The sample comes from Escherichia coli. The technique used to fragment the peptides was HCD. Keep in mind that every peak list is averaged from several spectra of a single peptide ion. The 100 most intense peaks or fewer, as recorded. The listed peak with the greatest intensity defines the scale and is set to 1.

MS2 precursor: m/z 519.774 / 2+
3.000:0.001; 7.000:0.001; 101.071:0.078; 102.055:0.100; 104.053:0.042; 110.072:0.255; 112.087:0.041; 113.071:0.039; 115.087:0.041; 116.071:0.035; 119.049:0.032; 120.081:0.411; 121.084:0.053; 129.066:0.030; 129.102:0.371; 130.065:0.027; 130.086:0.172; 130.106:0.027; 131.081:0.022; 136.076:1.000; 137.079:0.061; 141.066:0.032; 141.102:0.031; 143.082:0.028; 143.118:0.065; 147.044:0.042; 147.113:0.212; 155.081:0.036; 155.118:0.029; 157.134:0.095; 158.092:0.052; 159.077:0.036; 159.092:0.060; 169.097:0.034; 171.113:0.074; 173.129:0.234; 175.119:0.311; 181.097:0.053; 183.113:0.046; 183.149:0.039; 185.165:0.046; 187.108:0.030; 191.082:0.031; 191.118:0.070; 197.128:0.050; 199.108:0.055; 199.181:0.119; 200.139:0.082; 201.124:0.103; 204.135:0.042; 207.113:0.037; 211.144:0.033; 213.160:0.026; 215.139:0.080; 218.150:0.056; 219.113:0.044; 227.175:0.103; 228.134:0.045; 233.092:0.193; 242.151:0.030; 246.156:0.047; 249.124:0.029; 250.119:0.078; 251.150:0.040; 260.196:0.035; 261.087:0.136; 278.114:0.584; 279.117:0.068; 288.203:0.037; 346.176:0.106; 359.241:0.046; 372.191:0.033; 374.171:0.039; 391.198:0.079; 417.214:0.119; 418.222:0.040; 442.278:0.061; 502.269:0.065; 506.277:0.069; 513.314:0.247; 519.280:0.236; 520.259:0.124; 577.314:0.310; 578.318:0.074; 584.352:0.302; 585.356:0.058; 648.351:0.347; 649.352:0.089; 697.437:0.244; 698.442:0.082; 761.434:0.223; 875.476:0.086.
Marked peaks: immonium M 104.053 | immonium R-NH3 112.087 | immonium Y 136.076 | immonium Y iso1 137.079 | y1-NH3 158.092 | y1 175.119 | y2 246.156 | a2 250.119 | b2-NH3 261.087 | b2 278.114 | b2 iso1 279.117 | y3 359.241 | b3-NH3 374.171 | b3 391.198 | y4-CH4SO 442.278 | y4 506.277 | y5-CH4SO 513.314 | y5 577.314 | y5 iso1 578.318 | y6-CH4SO 584.352 | y6-CH4SO iso1 585.356 | y6 648.351 | y6 iso1 649.352 | y7-CH4SO 697.437 | y7-CH4SO iso1 698.442 | y7 761.434 | y8 875.476
Candidates, best first:
#1 YNLAAM(ox)IAR - firm
Mods: oxidation on M6
Calculated mass: 1037.5328 Da
Intensity explained: 49%
Bonds covered: 8 of 8